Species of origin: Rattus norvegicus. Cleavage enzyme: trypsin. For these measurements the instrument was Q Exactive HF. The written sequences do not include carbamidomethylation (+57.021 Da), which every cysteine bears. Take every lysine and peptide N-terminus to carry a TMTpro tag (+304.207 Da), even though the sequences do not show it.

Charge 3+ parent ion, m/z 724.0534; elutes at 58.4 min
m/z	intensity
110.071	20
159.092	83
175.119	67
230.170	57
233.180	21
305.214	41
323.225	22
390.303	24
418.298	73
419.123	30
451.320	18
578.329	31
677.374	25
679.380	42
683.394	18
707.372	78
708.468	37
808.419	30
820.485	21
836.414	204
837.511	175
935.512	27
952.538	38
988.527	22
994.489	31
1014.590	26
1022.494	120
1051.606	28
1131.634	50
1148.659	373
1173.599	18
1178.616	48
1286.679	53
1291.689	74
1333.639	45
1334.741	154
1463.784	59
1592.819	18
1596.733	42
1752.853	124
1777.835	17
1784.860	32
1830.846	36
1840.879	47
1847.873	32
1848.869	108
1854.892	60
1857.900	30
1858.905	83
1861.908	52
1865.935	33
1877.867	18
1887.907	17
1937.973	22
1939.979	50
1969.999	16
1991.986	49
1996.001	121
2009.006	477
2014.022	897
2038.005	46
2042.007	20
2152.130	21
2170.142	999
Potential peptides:
* LCEEWPVDETKR, 99%
Modified residues: only the fixed ones
Calculated mass: 2169.1385 Da
Error: -0.1 ppm
Bond coverage: 10 of 11
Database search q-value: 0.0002
Fragment matches:
110.071	20	none
159.092	83	imm(W)
175.119	67	y1
230.170	57	none
233.180	21	none
305.214	41	intact tag
323.225	22	none
390.303	24	a1
418.298	73	b1
419.123	30	int. CEE
451.320	18	none
578.329	31	b2
677.374	25	none
679.380	42	a3
683.394	18	none
707.372	78	b3
708.468	37	y3
808.419	30	a4
820.485	21	y4-17
836.414	204	b4
837.511	175	y4
935.512	27	y5-17
952.538	38	y5
988.527	22	none
994.489	31	none
1014.590	26	none
1022.494	120	b5
1051.606	28	y6
1131.634	50	y7-17
1148.659	373	y7
1173.599	18	none
1178.616	48	none
1286.679	53	none
1291.689	74	none
1333.639	45	b8
1334.741	154	y8
1463.784	59	y9
1592.819	18	y10
1596.733	42	none
1752.853	124	y11
1777.835	17	none
1784.860	32	none
1830.846	36	none
1840.879	47	none
1847.873	32	none
1848.869	108	none
1854.892	60	none
1857.900	30	none
1858.905	83	none
1861.908	52	none
1865.935	33	none
1877.867	18	none
1887.907	17	none
1937.973	22	none
1939.979	50	none
1969.999	16	none
1991.986	49	none
1996.001	121	none
2009.006	477	none
2014.022	897	none
2038.005	46	none
2042.007	20	none
2152.130	21	none
2170.142	999	precursor